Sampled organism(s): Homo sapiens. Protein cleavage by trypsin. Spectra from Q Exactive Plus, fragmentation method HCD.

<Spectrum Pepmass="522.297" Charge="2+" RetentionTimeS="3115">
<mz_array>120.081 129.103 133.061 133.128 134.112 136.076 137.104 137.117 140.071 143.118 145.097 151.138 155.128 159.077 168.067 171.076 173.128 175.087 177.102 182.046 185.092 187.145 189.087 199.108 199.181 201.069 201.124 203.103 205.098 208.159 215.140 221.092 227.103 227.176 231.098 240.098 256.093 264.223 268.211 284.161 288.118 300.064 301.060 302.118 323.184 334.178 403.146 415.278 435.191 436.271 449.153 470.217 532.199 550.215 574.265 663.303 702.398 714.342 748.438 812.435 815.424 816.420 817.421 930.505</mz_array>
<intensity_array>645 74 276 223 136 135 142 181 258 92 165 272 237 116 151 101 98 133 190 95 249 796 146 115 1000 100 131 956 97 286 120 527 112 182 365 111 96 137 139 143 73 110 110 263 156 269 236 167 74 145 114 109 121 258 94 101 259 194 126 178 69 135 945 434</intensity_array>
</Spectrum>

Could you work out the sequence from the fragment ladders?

Neutral precursor mass: 1042.579 Da, from m/z 522.297 at charge 2+.

For the y series, read from the C-terminus and start from water plus a proton (19.018):
y1 155.128: +136.110 = K(+8.01)
y2 268.211: +113.083 = L/I
y3 415.278: +147.067 = F
y ion 702.398: +287.120 = possibly T + W
y ion 817.421: +115.023 = D
y ion 930.505: +113.084 = L/I
Mass difference, last y ion to MH+: 113.08 = L/I

Together the steps give LLD[287.120]FLK[Label:13C(6)15N(2)], with each open stretch written as its mass. Mass does not tell L from I, so L stands for either.

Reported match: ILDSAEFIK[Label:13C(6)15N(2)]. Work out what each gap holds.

SAE accounts for the 287.120 gap (calc. 287.112).
Calculated mass 1042.579 Da; observed 1042.579 Da.

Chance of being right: 99%
Peak assignments:
155.128  y1 +K[Label:13C(6)15N(2)]
268.211  y2 +I
415.278  y3 +F
702.398  y6 +SAE
817.421  y7 +D
930.505  y8 +L
227.176  b2 +IL
137.117  y1-18
199.181  a2
288.118  internal-SAE
403.146  internal-DSAE
435.191  internal-SAEF
120.081  immonium F